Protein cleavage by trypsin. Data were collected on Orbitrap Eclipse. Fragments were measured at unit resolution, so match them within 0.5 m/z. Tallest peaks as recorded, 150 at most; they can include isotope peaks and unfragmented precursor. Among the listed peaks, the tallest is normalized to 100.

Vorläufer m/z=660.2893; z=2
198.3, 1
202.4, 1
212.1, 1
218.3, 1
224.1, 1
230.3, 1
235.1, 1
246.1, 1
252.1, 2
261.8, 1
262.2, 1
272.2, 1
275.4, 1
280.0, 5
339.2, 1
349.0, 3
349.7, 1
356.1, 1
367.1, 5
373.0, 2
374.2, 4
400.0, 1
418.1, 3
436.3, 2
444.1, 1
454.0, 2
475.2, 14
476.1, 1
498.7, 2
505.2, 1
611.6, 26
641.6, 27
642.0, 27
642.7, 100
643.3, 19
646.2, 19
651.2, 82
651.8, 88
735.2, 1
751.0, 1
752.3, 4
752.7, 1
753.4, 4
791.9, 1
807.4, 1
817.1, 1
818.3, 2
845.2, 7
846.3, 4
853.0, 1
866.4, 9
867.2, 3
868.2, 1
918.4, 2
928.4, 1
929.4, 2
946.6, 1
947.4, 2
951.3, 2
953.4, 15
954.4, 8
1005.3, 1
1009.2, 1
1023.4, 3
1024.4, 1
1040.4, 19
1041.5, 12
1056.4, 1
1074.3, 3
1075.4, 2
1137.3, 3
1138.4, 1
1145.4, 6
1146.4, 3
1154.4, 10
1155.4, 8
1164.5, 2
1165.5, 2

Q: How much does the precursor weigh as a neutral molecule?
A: 1318.564 Da; that is (m/z − 1.00728) times 2.

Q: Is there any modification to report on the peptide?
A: Yes. Mods: formylation on the N-terminus.

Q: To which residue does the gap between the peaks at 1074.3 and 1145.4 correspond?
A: That is a gap of 71.1, so it matches alanine (A) (residue mass 71.0).

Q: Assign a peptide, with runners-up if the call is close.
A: {"[Formyl]-HNSSNNYTQAR": "85%"}

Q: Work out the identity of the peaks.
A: 374.2 -> y3 +QAR | 475.2 -> y4 +T | 752.3 -> y6 +NY | 866.4 -> y7 +N | 953.4 -> y8 +S | 1040.4 -> y9 +S | 1154.4 -> y10 +N | 280.0 -> b2 +[Formyl]-HN | 367.1 -> b3 +S | 454.0 -> b4 +S | 845.2 -> b7 +NNY | 1074.3 -> b9 +TQ | 1145.4 -> b10 +A | 1023.4 -> y9-NH3 | 349.0 -> b3-H2O | 252.1 -> a2 | 651.2 -> parent-H2O²⁺ | 476.1 -> y4 iso1 | 846.3 -> b7 iso1 | 867.2 -> y7 iso1 | 954.4 -> y8 iso1 | 1024.4 -> y9-NH3 iso1 | 1041.5 -> y9 iso1 | 1075.4 -> b9 iso1 | 1146.4 -> b10 iso1 | 1155.4 -> y10 iso1

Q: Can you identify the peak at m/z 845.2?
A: m/z: 845.2 | Ion: b7 | Description: the first 7 residues (HNSSNNY), charge 1+

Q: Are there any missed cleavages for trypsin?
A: None were missed.